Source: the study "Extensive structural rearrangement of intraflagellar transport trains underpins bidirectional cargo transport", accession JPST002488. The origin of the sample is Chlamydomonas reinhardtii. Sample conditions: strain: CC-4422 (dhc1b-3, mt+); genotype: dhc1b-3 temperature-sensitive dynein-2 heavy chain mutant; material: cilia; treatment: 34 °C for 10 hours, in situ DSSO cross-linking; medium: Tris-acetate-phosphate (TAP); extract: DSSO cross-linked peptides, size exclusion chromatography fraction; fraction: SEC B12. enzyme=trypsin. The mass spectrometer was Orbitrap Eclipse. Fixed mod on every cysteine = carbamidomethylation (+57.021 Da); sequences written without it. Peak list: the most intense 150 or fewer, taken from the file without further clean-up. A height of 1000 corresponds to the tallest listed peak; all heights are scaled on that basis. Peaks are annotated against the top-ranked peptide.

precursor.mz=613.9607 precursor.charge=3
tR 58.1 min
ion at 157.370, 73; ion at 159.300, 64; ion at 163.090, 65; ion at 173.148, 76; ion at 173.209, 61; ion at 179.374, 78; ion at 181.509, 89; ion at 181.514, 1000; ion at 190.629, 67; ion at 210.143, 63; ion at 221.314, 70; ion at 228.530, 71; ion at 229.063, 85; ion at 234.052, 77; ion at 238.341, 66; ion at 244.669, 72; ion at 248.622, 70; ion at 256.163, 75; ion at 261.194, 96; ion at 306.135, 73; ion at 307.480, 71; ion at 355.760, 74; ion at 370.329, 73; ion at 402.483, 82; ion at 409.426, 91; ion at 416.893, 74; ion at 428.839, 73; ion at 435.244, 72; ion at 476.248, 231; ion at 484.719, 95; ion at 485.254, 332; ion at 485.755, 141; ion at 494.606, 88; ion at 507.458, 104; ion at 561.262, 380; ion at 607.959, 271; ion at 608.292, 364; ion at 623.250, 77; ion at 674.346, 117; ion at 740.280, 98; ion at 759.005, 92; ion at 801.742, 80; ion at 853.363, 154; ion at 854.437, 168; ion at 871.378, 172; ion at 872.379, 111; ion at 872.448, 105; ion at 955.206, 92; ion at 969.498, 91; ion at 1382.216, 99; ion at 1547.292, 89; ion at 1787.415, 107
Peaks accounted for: 561.262 (y5); 674.346 (y6); 872.448 (y8); 969.498 (y9); 485.254 (y9²⁺); 871.378 (b7); 484.719 (b8²⁺); 854.437 (y8-H2O); 476.248 (y9-H2O²⁺); 740.280 (b6-H2O); 853.363 (b7-H2O); 607.959 (parent-H2O³⁺); 485.755 (y9²⁺ iso1); 608.292 (parent-H2O³⁺ iso1); 872.379 (b7 iso1)
Assignment: DSWMHTLPPTLGEEAR
Certainty: 90%
Molecular formula: C80H122N22O26S | Explained intensity: 42% | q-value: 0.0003 | Source protein: Dynein axonemal heavy chain 7 (CHLRE_05g244250v5, A0A2K3DSC5) | Position in protein: 2044-2059 | Organism: Chlamydomonas reinhardtii | Residues whose order the peaks leave open: D1-L7, P9-T10, G12-R16